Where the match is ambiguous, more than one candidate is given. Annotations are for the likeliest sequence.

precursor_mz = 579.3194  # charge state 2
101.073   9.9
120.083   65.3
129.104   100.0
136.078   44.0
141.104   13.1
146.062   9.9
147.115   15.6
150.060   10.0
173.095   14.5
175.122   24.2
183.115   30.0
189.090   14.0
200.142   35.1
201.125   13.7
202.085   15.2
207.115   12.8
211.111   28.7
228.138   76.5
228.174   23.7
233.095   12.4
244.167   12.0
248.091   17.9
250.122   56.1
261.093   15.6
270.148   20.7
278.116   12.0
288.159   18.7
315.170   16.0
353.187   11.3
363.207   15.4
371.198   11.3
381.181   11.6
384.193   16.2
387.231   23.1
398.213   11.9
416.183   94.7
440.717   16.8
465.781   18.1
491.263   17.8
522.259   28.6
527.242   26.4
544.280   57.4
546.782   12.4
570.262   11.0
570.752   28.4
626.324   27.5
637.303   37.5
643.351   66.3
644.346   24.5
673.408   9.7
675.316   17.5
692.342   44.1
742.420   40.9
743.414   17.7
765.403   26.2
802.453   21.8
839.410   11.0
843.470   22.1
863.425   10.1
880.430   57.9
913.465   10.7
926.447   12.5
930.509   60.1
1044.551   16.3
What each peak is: 248.091 is y(2) +ND, 416.183 is y(4) +PA, 544.280 is y(5) +K, 643.351 is y(6) +V, 742.420 is y(7) +V, 843.470 is y(8) +T, 930.509 is y(9) +S, 1044.551 is y(10) +N, 228.138 is b(2) +IN, 315.170 is b(3) +S, 626.324 is y(6)-NH3, 211.111 is b(2)-NH3, 398.213 is b(4)-H2O, 200.142 is a(2), 270.148 is internal STV-H2O, 288.159 is internal STV, 387.231 is internal STVV
Ranking:
* INSTVVKPAND - firm
Modifications: none; Calculated monoisotopic mass: 1156.6088 Da; Precursor mass error: +13.3 ppm; Intensity explained: 38%; Bonds covered: 8 of 10; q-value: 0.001; From protein: Large ribosomal subunit protein uL30 (rpmD, A0AAW9JSG0); Taxon: Carnobacterium maltaromaticum; Observed mass: 1156.624 Da; Peptide ends: one end was not made by the enzyme; Stretches of unproven order: P8-A9, N10-D11

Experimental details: Sample details: material: bacterial cells; medium: meat simulation medium; time: exponential growth phase. enzyme=trypsin. The fragmentation method was HCD, and the measurements were made on Q Exactive HF-X.